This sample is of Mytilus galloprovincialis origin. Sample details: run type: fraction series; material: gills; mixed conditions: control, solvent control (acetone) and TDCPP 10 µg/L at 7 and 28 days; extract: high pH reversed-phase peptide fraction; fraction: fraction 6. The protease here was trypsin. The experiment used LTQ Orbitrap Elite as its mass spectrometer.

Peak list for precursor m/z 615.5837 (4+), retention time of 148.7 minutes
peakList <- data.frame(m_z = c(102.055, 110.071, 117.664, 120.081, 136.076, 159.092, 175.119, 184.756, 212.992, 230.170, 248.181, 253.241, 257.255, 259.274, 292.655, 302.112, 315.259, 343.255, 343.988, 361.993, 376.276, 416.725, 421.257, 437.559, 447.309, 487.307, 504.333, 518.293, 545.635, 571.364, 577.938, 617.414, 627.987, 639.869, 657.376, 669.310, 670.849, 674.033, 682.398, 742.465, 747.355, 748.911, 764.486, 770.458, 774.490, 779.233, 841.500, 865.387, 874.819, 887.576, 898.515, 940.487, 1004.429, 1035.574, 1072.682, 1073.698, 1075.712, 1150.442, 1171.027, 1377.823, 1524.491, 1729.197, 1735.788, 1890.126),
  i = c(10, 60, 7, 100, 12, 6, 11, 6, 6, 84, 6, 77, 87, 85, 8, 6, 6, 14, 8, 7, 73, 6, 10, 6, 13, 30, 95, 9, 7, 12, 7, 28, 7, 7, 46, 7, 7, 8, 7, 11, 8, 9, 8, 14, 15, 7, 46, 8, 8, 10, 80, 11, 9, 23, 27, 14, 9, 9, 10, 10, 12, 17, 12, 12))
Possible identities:
- [+229.1629]-LAENIAGHVC[+57.0215]NASEFLQK[+229.1629] (near certain, 99%)
Share of listed intensity explained: 53%
Cleavages seen: 10 of 17
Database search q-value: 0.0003
Source protein: Catalase (MGAL_10B010952, A0A8B6BJ32)
Position in protein: 455-472
Ions assigned: 120.081 is immonium F; 504.333 is y2; 230.170 is whole tag; 898.515 is b7; 376.276 is y1; 110.071 is immonium H; 657.376 is b4; 841.500 is b6; 487.307 is y2-NH3; 617.414 is y3; 1035.574 is b8; 343.255 is b1; 770.458 is b5; 742.465 is a5; 102.055 is immonium E; 518.293 is b8^2; 764.486 is y4; 315.259 is a1